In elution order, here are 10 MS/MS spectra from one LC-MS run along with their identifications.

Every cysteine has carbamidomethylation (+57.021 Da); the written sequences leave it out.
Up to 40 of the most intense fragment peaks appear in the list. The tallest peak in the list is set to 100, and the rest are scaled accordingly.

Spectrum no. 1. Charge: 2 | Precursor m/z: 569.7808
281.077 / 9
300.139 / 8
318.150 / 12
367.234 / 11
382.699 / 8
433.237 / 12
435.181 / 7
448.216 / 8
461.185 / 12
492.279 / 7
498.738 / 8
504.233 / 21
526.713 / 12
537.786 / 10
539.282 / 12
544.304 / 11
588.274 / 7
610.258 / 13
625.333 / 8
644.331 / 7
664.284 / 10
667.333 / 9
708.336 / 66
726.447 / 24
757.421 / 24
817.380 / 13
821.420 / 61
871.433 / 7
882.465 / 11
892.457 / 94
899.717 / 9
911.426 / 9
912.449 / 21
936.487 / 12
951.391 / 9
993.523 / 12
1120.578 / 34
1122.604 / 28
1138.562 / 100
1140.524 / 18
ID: M(+15.99)VALM(+15.99)GATGAGK [0.90]
Modified residues: oxidation on M1 and oxidation on M5 | Elemental formula: C46H83N13O16S2 | Calculated mass: 1137.5522 Da | Share of listed intensity explained: 52%
Ion assignments:
281.077 / 9 "unassigned"
300.139 / 8 "b(3)-H2O"
318.150 / 12 "b(3)"
367.234 / 11 "b(4)-CH4SO"
382.699 / 8 "unassigned"
433.237 / 12 "y(5)"
435.181 / 7 "unassigned"
448.216 / 8 "unassigned"
461.185 / 12 "unassigned"
492.279 / 7 "unassigned"
498.738 / 8 "unassigned"
504.233 / 21 "unassigned"
526.713 / 12 "unassigned"
537.786 / 10 "precursor-CH4SO^2"
539.282 / 12 "unassigned"
544.304 / 11 "unassigned"
588.274 / 7 "unassigned"
610.258 / 13 "unassigned"
625.333 / 8 "unassigned"
644.331 / 7 "unassigned"
664.284 / 10 "unassigned"
667.333 / 9 "unassigned"
708.336 / 66 "y(8)"
726.447 / 24 "unassigned"
757.421 / 24 "y(9)-CH4SO"
817.380 / 13 "unassigned"
821.420 / 61 "y(9)"
871.433 / 7 "b(10)-CH4SO"
882.465 / 11 "unassigned"
892.457 / 94 "y(10)"
899.717 / 9 "unassigned"
911.426 / 9 "unassigned"
912.449 / 21 "unassigned"
936.487 / 12 "unassigned"
951.391 / 9 "unassigned"
993.523 / 12 "unassigned"
1120.578 / 34 "unassigned"
1122.604 / 28 "unassigned"
1138.562 / 100 "precursor"
1140.524 / 18 "unassigned"

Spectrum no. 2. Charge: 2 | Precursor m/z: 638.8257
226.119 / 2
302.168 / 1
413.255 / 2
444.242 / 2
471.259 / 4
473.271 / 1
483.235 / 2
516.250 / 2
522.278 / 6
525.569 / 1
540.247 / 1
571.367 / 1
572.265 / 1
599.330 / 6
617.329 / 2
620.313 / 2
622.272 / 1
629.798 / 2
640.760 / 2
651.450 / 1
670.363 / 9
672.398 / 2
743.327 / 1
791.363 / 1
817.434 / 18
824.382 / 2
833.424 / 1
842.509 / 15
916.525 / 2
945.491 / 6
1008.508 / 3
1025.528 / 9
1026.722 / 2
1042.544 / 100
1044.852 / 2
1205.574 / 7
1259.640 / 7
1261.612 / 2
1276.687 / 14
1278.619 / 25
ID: AYPQFAQQAPR [0.99]
Modified residues: none | Elemental formula: C58H85N17O16 | Calculated mass: 1275.6360 Da | Share of listed intensity explained: 55%
Ion assignments:
226.119 / 2 "int. PQ"
302.168 / 1 "unassigned"
413.255 / 2 "unassigned"
444.242 / 2 "unassigned"
471.259 / 4 "unassigned"
473.271 / 1 "unassigned"
483.235 / 2 "unassigned"
516.250 / 2 "unassigned"
522.278 / 6 "unassigned"
525.569 / 1 "unassigned"
540.247 / 1 "unassigned"
571.367 / 1 "unassigned"
572.265 / 1 "unassigned"
599.330 / 6 "y(5)"
617.329 / 2 "unassigned"
620.313 / 2 "unassigned"
622.272 / 1 "unassigned"
629.798 / 2 "unassigned"
640.760 / 2 "unassigned"
651.450 / 1 "unassigned"
670.363 / 9 "y(6)"
672.398 / 2 "unassigned"
743.327 / 1 "unassigned"
791.363 / 1 "unassigned"
817.434 / 18 "y(7)"
824.382 / 2 "unassigned"
833.424 / 1 "unassigned"
842.509 / 15 "unassigned"
916.525 / 2 "unassigned"
945.491 / 6 "y(8)"
1008.508 / 3 "unassigned"
1025.528 / 9 "y(9)-NH3"
1026.722 / 2 "unassigned"
1042.544 / 100 "y(9)"
1044.852 / 2 "unassigned"
1205.574 / 7 "unassigned"
1259.640 / 7 "unassigned"
1261.612 / 2 "unassigned"
1276.687 / 14 "unassigned"
1278.619 / 25 "unassigned"

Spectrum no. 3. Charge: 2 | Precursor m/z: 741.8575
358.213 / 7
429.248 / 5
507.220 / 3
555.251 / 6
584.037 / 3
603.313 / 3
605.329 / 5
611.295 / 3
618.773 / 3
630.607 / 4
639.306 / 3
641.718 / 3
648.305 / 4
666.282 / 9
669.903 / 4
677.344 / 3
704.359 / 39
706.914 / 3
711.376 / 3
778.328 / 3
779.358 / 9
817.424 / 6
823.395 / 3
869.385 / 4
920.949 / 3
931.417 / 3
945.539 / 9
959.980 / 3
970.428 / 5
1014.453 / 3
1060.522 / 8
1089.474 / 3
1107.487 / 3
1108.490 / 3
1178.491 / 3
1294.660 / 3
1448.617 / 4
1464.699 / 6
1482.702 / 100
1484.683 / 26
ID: STSFDQITSSAPNK [0.90]
Modified residues: none | Elemental formula: C62H99N17O25 | Calculated mass: 1481.6998 Da | Share of listed intensity explained: 29%
Ion assignments:
358.213 / 7 "y(3)"
429.248 / 5 "y(4)"
507.220 / 3 "unassigned"
555.251 / 6 "unassigned"
584.037 / 3 "unassigned"
603.313 / 3 "y(6)"
605.329 / 5 "unassigned"
611.295 / 3 "unassigned"
618.773 / 3 "unassigned"
630.607 / 4 "unassigned"
639.306 / 3 "y(12)-NH3^2"
641.718 / 3 "unassigned"
648.305 / 4 "unassigned"
666.282 / 9 "b(6)"
669.903 / 4 "unassigned"
677.344 / 3 "unassigned"
704.359 / 39 "y(7)"
706.914 / 3 "unassigned"
711.376 / 3 "unassigned"
778.328 / 3 "unassigned"
779.358 / 9 "b(7)"
817.424 / 6 "unassigned"
823.395 / 3 "unassigned"
869.385 / 4 "unassigned"
920.949 / 3 "unassigned"
931.417 / 3 "unassigned"
945.539 / 9 "unassigned"
959.980 / 3 "unassigned"
970.428 / 5 "unassigned"
1014.453 / 3 "unassigned"
1060.522 / 8 "y(10)"
1089.474 / 3 "unassigned"
1107.487 / 3 "b(11)-H2O"
1108.490 / 3 "b(11)-NH3"
1178.491 / 3 "unassigned"
1294.660 / 3 "y(12)"
1448.617 / 4 "unassigned"
1464.699 / 6 "unassigned"
1482.702 / 100 "unassigned"
1484.683 / 26 "unassigned"

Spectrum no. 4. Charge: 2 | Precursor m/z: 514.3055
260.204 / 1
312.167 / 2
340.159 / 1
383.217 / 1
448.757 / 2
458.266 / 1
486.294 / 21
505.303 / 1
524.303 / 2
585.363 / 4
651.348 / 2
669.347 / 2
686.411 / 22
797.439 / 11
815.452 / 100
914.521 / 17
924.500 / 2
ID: LVETVPEIK [0.99]
Modified residues: none | Elemental formula: C47H82N10O15 | Calculated mass: 1026.5961 Da | Share of listed intensity explained: 92%
Ion assignments:
260.204 / 1 "unassigned"
312.167 / 2 "unassigned"
340.159 / 1 "unassigned"
383.217 / 1 "unassigned"
448.757 / 2 "y(8)-H2O^2"
458.266 / 1 "unassigned"
486.294 / 21 "y(4)"
505.303 / 1 "precursor-H2O^2"
524.303 / 2 "unassigned"
585.363 / 4 "y(5)"
651.348 / 2 "unassigned"
669.347 / 2 "unassigned"
686.411 / 22 "y(6)"
797.439 / 11 "y(7)-H2O"
815.452 / 100 "y(7)"
914.521 / 17 "y(8)"
924.500 / 2 "unassigned"

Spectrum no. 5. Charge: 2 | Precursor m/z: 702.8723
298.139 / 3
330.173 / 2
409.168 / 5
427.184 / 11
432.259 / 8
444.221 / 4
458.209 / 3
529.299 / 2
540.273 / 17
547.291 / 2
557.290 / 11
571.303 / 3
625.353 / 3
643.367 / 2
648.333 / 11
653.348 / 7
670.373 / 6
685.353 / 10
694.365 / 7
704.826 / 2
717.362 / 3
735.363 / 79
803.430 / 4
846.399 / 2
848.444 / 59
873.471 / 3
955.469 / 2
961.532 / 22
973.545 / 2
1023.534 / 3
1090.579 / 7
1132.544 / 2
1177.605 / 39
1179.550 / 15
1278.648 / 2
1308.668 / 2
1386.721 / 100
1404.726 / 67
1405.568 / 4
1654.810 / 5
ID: QVSELISTDSAVR [0.99]
Modified residues: none | Elemental formula: C58H101N17O23 | Calculated mass: 1403.7256 Da | Share of listed intensity explained: 67%
Ion assignments:
298.139 / 3 "b(3)-NH3"
330.173 / 2 "unassigned"
409.168 / 5 "unassigned"
427.184 / 11 "b(4)-NH3"
432.259 / 8 "y(4)"
444.221 / 4 "unassigned"
458.209 / 3 "unassigned"
529.299 / 2 "a(5)"
540.273 / 17 "b(5)-NH3"
547.291 / 2 "y(5)"
557.290 / 11 "b(5)"
571.303 / 3 "unassigned"
625.353 / 3 "unassigned"
643.367 / 2 "unassigned"
648.333 / 11 "y(6)"
653.348 / 7 "b(6)-NH3"
670.373 / 6 "b(6)"
685.353 / 10 "unassigned"
694.365 / 7 "precursor-NH3^2"
704.826 / 2 "unassigned"
717.362 / 3 "y(7)-H2O"
735.363 / 79 "y(7)"
803.430 / 4 "unassigned"
846.399 / 2 "unassigned"
848.444 / 59 "y(8)"
873.471 / 3 "unassigned"
955.469 / 2 "b(9)-H2O"
961.532 / 22 "y(9)"
973.545 / 2 "unassigned"
1023.534 / 3 "unassigned"
1090.579 / 7 "y(10)"
1132.544 / 2 "unassigned"
1177.605 / 39 "y(11)"
1179.550 / 15 "unassigned"
1278.648 / 2 "unassigned"
1308.668 / 2 "unassigned"
1386.721 / 100 "unassigned"
1404.726 / 67 "precursor"
1405.568 / 4 "unassigned"
1654.810 / 5 "unassigned"

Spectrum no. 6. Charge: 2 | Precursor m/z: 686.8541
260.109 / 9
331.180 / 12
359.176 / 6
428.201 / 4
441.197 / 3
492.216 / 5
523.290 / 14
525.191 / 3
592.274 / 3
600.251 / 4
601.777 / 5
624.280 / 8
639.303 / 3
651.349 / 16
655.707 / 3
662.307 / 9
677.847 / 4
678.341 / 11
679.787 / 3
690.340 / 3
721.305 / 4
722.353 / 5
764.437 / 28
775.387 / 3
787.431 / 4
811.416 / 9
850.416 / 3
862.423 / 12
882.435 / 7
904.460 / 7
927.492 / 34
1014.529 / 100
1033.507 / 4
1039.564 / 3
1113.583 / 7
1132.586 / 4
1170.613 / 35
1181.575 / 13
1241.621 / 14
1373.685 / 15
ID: MAGVSYLQYVNK [0.99]
Modified residues: none | Elemental formula: C62H97N15O18S | Calculated mass: 1371.6857 Da | Share of listed intensity explained: 66%
Ion assignments:
260.109 / 9 "b(3)"
331.180 / 12 "a(4)"
359.176 / 6 "b(4)"
428.201 / 4 "b(5)-H2O"
441.197 / 3 "unassigned"
492.216 / 5 "unassigned"
523.290 / 14 "y(4)"
525.191 / 3 "unassigned"
592.274 / 3 "unassigned"
600.251 / 4 "unassigned"
601.777 / 5 "unassigned"
624.280 / 8 "unassigned"
639.303 / 3 "unassigned"
651.349 / 16 "y(5)"
655.707 / 3 "unassigned"
662.307 / 9 "unassigned"
677.847 / 4 "precursor-H2O^2"
678.341 / 11 "precursor-NH3^2"
679.787 / 3 "unassigned"
690.340 / 3 "unassigned"
721.305 / 4 "unassigned"
722.353 / 5 "b(7)"
764.437 / 28 "y(6)"
775.387 / 3 "unassigned"
787.431 / 4 "unassigned"
811.416 / 9 "unassigned"
850.416 / 3 "b(8)"
862.423 / 12 "unassigned"
882.435 / 7 "unassigned"
904.460 / 7 "unassigned"
927.492 / 34 "y(7)"
1014.529 / 100 "y(8)"
1033.507 / 4 "unassigned"
1039.564 / 3 "unassigned"
1113.583 / 7 "y(9)"
1132.586 / 4 "unassigned"
1170.613 / 35 "y(10)"
1181.575 / 13 "unassigned"
1241.621 / 14 "unassigned"
1373.685 / 15 "unassigned"

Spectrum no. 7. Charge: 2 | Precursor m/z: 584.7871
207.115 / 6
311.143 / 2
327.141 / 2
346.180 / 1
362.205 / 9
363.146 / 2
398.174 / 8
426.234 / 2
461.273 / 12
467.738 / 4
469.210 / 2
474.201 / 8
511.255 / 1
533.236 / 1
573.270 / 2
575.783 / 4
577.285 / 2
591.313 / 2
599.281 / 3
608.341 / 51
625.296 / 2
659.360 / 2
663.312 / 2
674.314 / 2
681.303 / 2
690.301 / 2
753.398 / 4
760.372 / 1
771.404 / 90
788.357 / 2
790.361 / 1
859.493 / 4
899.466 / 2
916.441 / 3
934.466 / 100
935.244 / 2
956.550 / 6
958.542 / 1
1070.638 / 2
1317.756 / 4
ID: SFYYFVTNK [0.99]
Modified residues: none | Elemental formula: C58H77N11O15 | Calculated mass: 1167.5601 Da | Share of listed intensity explained: 84%
Ion assignments:
207.115 / 6 "a(2)"
311.143 / 2 "unassigned"
327.141 / 2 "unassigned"
346.180 / 1 "unassigned"
362.205 / 9 "y(3)"
363.146 / 2 "unassigned"
398.174 / 8 "b(3)"
426.234 / 2 "unassigned"
461.273 / 12 "y(4)"
467.738 / 4 "y(7)^2"
469.210 / 2 "unassigned"
474.201 / 8 "int. FYY"
511.255 / 1 "int. YFVT"
533.236 / 1 "unassigned"
573.270 / 2 "int. YYFV"
575.783 / 4 "precursor-H2O^2"
577.285 / 2 "unassigned"
591.313 / 2 "y(5)-NH3"
599.281 / 3 "unassigned"
608.341 / 51 "y(5)"
625.296 / 2 "unassigned"
659.360 / 2 "unassigned"
663.312 / 2 "unassigned"
674.314 / 2 "unassigned"
681.303 / 2 "unassigned"
690.301 / 2 "unassigned"
753.398 / 4 "y(6)-H2O"
760.372 / 1 "unassigned"
771.404 / 90 "y(6)"
788.357 / 2 "unassigned"
790.361 / 1 "unassigned"
859.493 / 4 "unassigned"
899.466 / 2 "unassigned"
916.441 / 3 "unassigned"
934.466 / 100 "y(7)"
935.244 / 2 "unassigned"
956.550 / 6 "unassigned"
958.542 / 1 "unassigned"
1070.638 / 2 "unassigned"
1317.756 / 4 "unassigned"

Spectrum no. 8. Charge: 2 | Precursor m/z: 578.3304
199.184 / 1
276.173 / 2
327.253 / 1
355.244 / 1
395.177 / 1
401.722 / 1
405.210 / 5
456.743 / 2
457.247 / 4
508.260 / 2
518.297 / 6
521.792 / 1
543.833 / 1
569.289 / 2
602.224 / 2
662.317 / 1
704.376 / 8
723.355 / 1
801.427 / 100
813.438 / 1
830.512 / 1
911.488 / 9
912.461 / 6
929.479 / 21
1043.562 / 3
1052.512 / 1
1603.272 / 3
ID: LLQPWLETR [0.99]
Modified residues: none | Elemental formula: C54H86N14O14 | Calculated mass: 1154.6448 Da | Share of listed intensity explained: 83%
Ion assignments:
199.184 / 1 "a(2)"
276.173 / 2 "unassigned"
327.253 / 1 "unassigned"
355.244 / 1 "unassigned"
395.177 / 1 "unassigned"
401.722 / 1 "unassigned"
405.210 / 5 "y(3)"
456.743 / 2 "unassigned"
457.247 / 4 "unassigned"
508.260 / 2 "unassigned"
518.297 / 6 "y(4)"
521.792 / 1 "y(8)^2"
543.833 / 1 "unassigned"
569.289 / 2 "unassigned"
602.224 / 2 "unassigned"
662.317 / 1 "unassigned"
704.376 / 8 "y(5)"
723.355 / 1 "unassigned"
801.427 / 100 "y(6)"
813.438 / 1 "unassigned"
830.512 / 1 "unassigned"
911.488 / 9 "y(7)-H2O"
912.461 / 6 "y(7)-NH3"
929.479 / 21 "y(7)"
1043.562 / 3 "unassigned"
1052.512 / 1 "unassigned"
1603.272 / 3 "unassigned"

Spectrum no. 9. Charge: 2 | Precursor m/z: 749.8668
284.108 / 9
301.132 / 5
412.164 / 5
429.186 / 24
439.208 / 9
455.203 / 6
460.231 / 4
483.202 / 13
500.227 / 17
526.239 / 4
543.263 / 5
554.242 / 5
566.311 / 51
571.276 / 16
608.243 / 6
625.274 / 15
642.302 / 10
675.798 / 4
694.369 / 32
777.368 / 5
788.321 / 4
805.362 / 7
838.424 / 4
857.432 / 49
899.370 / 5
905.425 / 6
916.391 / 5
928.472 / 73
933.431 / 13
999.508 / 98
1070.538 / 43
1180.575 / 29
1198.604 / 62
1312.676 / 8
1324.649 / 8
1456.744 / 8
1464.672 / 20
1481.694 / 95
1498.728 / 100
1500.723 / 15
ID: WNQAAAYQPFFR [0.99]
Modified residues: none | Elemental formula: C72H95N19O17 | Calculated mass: 1497.7153 Da | Share of listed intensity explained: 71%
Ion assignments:
284.108 / 9 "unassigned"
301.132 / 5 "b(2)"
412.164 / 5 "b(3)-NH3"
429.186 / 24 "b(3)"
439.208 / 9 "unassigned"
455.203 / 6 "unassigned"
460.231 / 4 "unassigned"
483.202 / 13 "b(4)-NH3"
500.227 / 17 "b(4)"
526.239 / 4 "unassigned"
543.263 / 5 "unassigned"
554.242 / 5 "b(5)-NH3"
566.311 / 51 "y(4)"
571.276 / 16 "unassigned"
608.243 / 6 "unassigned"
625.274 / 15 "b(6)-NH3"
642.302 / 10 "b(6)"
675.798 / 4 "unassigned"
694.369 / 32 "y(5)"
777.368 / 5 "a(7)"
788.321 / 4 "unassigned"
805.362 / 7 "b(7)"
838.424 / 4 "unassigned"
857.432 / 49 "y(6)"
899.370 / 5 "unassigned"
905.425 / 6 "a(8)"
916.391 / 5 "b(8)-NH3"
928.472 / 73 "y(7)"
933.431 / 13 "b(8)"
999.508 / 98 "y(8)"
1070.538 / 43 "y(9)"
1180.575 / 29 "unassigned"
1198.604 / 62 "y(10)"
1312.676 / 8 "unassigned"
1324.649 / 8 "unassigned"
1456.744 / 8 "unassigned"
1464.672 / 20 "unassigned"
1481.694 / 95 "unassigned"
1498.728 / 100 "precursor"
1500.723 / 15 "unassigned"

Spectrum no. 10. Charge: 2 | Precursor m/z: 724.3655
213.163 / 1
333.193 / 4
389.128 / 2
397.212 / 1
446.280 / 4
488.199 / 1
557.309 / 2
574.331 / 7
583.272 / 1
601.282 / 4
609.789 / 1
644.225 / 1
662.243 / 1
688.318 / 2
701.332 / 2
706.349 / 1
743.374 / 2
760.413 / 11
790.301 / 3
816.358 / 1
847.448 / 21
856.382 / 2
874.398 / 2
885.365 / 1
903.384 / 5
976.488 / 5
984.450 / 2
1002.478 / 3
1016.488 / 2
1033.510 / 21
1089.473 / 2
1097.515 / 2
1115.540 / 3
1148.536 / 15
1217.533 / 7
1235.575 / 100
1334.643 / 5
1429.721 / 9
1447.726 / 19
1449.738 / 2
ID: LVSDGESWQLWK [0.99]
Modified residues: none | Elemental formula: C67H98N16O20 | Calculated mass: 1446.7143 Da | Share of listed intensity explained: 83%
Ion assignments:
213.163 / 1 "b(2)"
333.193 / 4 "y(2)"
389.128 / 2 "unassigned"
397.212 / 1 "b(4)-H2O"
446.280 / 4 "y(3)"
488.199 / 1 "unassigned"
557.309 / 2 "y(4)-NH3"
574.331 / 7 "y(4)"
583.272 / 1 "b(6)-H2O"
601.282 / 4 "b(6)"
609.789 / 1 "unassigned"
644.225 / 1 "unassigned"
662.243 / 1 "unassigned"
688.318 / 2 "b(7)"
701.332 / 2 "unassigned"
706.349 / 1 "unassigned"
743.374 / 2 "unassigned"
760.413 / 11 "y(5)"
790.301 / 3 "unassigned"
816.358 / 1 "unassigned"
847.448 / 21 "y(6)"
856.382 / 2 "b(8)-H2O"
874.398 / 2 "b(8)"
885.365 / 1 "unassigned"
903.384 / 5 "unassigned"
976.488 / 5 "y(7)"
984.450 / 2 "b(9)-H2O"
1002.478 / 3 "unassigned"
1016.488 / 2 "y(8)-NH3"
1033.510 / 21 "y(8)"
1089.473 / 2 "unassigned"
1097.515 / 2 "b(10)-H2O"
1115.540 / 3 "b(10)"
1148.536 / 15 "y(9)"
1217.533 / 7 "unassigned"
1235.575 / 100 "y(10)"
1334.643 / 5 "y(11)"
1429.721 / 9 "unassigned"
1447.726 / 19 "precursor"
1449.738 / 2 "unassigned"

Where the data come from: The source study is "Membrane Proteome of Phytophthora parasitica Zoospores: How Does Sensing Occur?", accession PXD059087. This one is from Phytophthora nicotianae. Experimental condition: material: zoospore cell body membrane fraction; time: zoospore stage; medium: V8 liquid medium, then 2% water agar for 7 days, zoospores released in water; extract: membrane-enriched (Mem-PER), SDS-PAGE gel band in-gel tryptic digest. Proteolysis was carried out with trypsin. MS instrument: timsTOF Pro.